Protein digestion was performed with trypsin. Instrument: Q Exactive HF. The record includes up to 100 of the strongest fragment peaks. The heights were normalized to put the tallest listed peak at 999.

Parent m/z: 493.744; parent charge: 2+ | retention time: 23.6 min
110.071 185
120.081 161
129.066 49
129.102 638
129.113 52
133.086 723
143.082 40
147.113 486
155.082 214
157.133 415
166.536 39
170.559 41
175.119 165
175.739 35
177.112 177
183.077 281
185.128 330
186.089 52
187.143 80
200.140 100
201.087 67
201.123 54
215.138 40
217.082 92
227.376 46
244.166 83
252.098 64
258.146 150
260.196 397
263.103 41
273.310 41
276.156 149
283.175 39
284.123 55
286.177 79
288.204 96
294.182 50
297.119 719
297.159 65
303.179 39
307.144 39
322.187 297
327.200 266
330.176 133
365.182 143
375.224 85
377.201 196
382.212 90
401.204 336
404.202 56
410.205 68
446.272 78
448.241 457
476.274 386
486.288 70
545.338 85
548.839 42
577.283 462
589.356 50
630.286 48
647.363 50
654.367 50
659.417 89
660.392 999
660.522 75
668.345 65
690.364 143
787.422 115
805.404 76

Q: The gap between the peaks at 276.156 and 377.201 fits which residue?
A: The spacing comes out at 101.045. That corresponds to threonine (T), residue mass 101.048.

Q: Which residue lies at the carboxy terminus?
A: It is lysine (K).

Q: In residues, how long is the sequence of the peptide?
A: Peptide length = 9 residues.

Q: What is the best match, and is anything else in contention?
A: (-17.03)-QANLEATEK (99%)

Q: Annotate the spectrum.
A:
ion	m/z
b3	297.12
y1-H2O	129.10
y1	147.11
y5	577.28
y4	448.24
b2	183.08
a2	155.08
y3	377.20
y2-H2O	258.15
y2	276.16
y6	690.36
b4	410.21